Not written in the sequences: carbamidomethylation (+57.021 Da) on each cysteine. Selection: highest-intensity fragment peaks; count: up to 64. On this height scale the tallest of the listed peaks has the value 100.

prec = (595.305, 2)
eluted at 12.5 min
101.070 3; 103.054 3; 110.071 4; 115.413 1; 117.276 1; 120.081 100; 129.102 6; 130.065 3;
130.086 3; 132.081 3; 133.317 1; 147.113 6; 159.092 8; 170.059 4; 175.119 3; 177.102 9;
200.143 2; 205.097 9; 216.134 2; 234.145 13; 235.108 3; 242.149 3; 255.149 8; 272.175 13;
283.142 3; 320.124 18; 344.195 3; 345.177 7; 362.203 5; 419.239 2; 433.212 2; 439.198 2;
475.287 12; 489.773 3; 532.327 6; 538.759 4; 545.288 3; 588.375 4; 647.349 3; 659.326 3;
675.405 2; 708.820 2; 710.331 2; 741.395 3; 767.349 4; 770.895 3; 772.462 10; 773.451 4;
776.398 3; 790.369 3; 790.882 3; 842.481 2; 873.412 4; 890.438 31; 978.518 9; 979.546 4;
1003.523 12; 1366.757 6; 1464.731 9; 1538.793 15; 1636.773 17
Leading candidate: WLNEDIMLR (high, 99%)
Modifications: none; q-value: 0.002; Observed mass: 1188.595 Da; Stretches of unproven order: M7-L8
Labelled peaks:
101.070 3 unassigned; 103.054 3 unassigned; 110.071 4 unassigned; 115.413 1 unassigned; 117.276 1 unassigned; 120.081 100 unassigned; 129.102 6 unassigned; 130.065 3 unassigned;
130.086 3 unassigned; 132.081 3 unassigned; 133.317 1 unassigned; 147.113 6 unassigned; 159.092 8 W immonium; 170.059 4 unassigned; 175.119 3 y1; 177.102 9 unassigned;
200.143 2 unassigned; 205.097 9 unassigned; 216.134 2 unassigned; 234.145 13 unassigned; 235.108 3 unassigned; 242.149 3 unassigned; 255.149 8 unassigned; 272.175 13 a2;
283.142 3 unassigned; 320.124 18 unassigned; 344.195 3 unassigned; 345.177 7 unassigned; 362.203 5 unassigned; 419.239 2 y3; 433.212 2 unassigned; 439.198 2 unassigned;
475.287 12 unassigned; 489.773 3 unassigned; 532.327 6 y4; 538.759 4 unassigned; 545.288 3 unassigned; 588.375 4 unassigned; 647.349 3 y5; 659.326 3 unassigned;
675.405 2 unassigned; 708.820 2 unassigned; 710.331 2 unassigned; 741.395 3 unassigned; 767.349 4 unassigned; 770.895 3 unassigned; 772.462 10 unassigned; 773.451 4 unassigned;
776.398 3 y6; 790.369 3 unassigned; 790.882 3 unassigned; 842.481 2 unassigned; 873.412 4 y7-NH3; 890.438 31 y7; 978.518 9 unassigned; 979.546 4 unassigned;
1003.523 12 y8; 1366.757 6 unassigned; 1464.731 9 unassigned; 1538.793 15 unassigned; 1636.773 17 unassigned

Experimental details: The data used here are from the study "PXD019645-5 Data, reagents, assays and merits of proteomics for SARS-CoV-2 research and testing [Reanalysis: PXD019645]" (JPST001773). Proteins were digested with trypsin. Instrument = Orbitrap Fusion Lumos.